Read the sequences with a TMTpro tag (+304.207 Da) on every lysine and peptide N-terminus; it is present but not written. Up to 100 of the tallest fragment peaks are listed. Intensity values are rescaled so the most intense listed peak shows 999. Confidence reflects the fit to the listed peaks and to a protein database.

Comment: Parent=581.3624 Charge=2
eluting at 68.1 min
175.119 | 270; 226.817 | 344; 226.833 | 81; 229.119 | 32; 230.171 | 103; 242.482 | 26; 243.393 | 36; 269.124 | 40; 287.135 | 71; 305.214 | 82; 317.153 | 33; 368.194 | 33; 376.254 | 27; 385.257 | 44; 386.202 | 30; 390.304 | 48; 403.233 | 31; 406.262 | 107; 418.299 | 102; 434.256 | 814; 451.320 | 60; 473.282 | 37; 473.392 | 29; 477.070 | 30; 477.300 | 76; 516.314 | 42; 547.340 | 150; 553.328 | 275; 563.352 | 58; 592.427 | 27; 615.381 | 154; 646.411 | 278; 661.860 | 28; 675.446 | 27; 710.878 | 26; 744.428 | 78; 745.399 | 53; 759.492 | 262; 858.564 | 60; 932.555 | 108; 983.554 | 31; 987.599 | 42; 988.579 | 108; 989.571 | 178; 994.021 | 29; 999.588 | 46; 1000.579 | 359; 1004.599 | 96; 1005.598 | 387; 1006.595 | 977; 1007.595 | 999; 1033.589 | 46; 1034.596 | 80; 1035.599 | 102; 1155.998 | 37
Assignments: y1 at 175.119; y3 at 403.233; y4 at 516.314; y5 at 615.381; y6 at 744.428; b1 at 418.299; b2 at 547.340; b3 at 646.411; b4 at 759.492; b5 at 858.564; b6 at 987.599; y2-NH3 at 287.135; y3-NH3 at 386.202; a1 at 390.304; tag ion at 305.214
Ranked matches:
#1 IEVLVER (confidence 99%)
Mods: only the fixed ones; Theoretical neutral mass: 1160.7090 Da; Cleavages seen: 6 of 6; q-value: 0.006; Observed mass: 1160.710 Da; Residues the ladder does not order: none

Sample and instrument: Proteolysis: trypsin. The spectra were recorded on Orbitrap Fusion Lumos.